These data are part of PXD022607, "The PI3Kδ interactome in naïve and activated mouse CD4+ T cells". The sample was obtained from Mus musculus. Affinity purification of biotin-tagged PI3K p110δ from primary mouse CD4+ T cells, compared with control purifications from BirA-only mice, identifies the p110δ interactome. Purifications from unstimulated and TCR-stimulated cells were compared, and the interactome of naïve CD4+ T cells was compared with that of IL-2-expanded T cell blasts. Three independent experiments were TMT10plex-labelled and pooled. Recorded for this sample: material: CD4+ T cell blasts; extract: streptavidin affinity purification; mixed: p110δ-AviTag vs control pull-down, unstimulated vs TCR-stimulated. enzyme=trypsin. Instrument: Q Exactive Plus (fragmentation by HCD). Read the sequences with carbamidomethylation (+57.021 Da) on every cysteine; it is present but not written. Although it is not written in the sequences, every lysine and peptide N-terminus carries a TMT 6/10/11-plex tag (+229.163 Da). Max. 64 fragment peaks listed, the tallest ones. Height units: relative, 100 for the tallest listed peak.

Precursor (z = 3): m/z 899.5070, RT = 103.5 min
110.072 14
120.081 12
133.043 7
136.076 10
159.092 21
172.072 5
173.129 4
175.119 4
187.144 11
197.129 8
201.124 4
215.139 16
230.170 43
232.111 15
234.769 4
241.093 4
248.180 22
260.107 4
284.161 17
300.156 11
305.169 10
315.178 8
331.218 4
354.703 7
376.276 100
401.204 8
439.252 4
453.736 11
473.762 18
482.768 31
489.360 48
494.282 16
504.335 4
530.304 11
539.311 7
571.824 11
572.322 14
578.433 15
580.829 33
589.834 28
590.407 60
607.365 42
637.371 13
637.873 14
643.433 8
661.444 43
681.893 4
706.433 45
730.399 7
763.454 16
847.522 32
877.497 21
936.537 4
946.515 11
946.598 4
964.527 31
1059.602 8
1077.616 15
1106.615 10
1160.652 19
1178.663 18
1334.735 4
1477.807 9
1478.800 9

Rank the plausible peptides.
TYLVGNSLTLADLCVWATLK (confidence 0.99)

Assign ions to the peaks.
immonium C(cam) 133.043 | immonium Y 136.076 | immonium W 159.092 | internal-GN 172.072 | internal-SL-CO 173.129 | internal-LT-CO 187.144 | internal-LT-H2O 197.129 | internal-SL 201.124 | internal-LT 215.139 | cleaved tag 230.170 | internal-CV-CO 232.111 | internal-CV 260.107 | internal-LAD 300.156 | b1 331.218 | y1 376.276 | internal-TLAD 401.204 | y2 489.360 | b2 494.282 | y3 590.407 | b3 607.365 | y4-H2O 643.433 | y4 661.444 | b4 706.433 | b5 763.454 | y5 847.522 | b6 877.497 | a7 936.537 | b7-H2O 946.515 | y6 946.598 | b7 964.527 | b8-H2O 1059.602 | b8 1077.616 | y7 1106.615 | b9-H2O 1160.652 | b9 1178.663 | y9 1334.735 | b12 1477.807 | b12 13C 1478.800

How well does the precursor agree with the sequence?
A theoretical m/z of 899.5081 puts the error at -1.2 ppm.

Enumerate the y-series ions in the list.
y1, y2, y3, y4, y5, y6, y7 and y9.